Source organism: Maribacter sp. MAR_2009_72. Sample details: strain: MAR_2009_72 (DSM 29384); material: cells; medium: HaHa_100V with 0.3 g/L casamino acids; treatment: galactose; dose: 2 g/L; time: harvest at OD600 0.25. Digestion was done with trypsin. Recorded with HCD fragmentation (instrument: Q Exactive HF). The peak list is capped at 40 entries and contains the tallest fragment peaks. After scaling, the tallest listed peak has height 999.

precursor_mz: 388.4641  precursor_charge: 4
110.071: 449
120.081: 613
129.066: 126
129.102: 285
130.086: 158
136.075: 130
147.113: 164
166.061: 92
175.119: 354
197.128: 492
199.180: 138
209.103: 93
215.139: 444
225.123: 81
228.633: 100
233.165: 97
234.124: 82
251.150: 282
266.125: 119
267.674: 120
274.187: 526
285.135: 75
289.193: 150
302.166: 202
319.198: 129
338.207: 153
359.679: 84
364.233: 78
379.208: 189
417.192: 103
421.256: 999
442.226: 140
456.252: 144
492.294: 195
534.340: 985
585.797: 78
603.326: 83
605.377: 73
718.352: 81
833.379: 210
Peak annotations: y_1 +K at 147.11; y_3 +AT at 319.20; y_4 +H at 456.25; y_4^2 at 228.63; y_5 +F at 603.33; y_5^2 at 302.17; y_6 +D at 718.35; y_6^2 at 359.68; y_7 +D at 833.38; y_7^2 at 417.19; y_11^3 at 442.23; b_3 +LLH at 364.23; b_4 +Q at 492.29; b_5 +L at 605.38; y_1-18 at 129.10; y_1-17 at 130.09; y_10-17^2 at 585.80; a_2 at 199.18; internal LHQ at 379.21; H immonium at 110.07; F immonium at 120.08
Rank 1: LLHQLIDDFHATK
Estimated confidence: very high, 99%
Formula: C71H111N19O20
Theoretical neutral mass: 1549.8253 Da
Mass error: +1.3 ppm
Bonds covered: 10 of 12
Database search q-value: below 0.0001
Precursor neutral mass: 1549.827 Da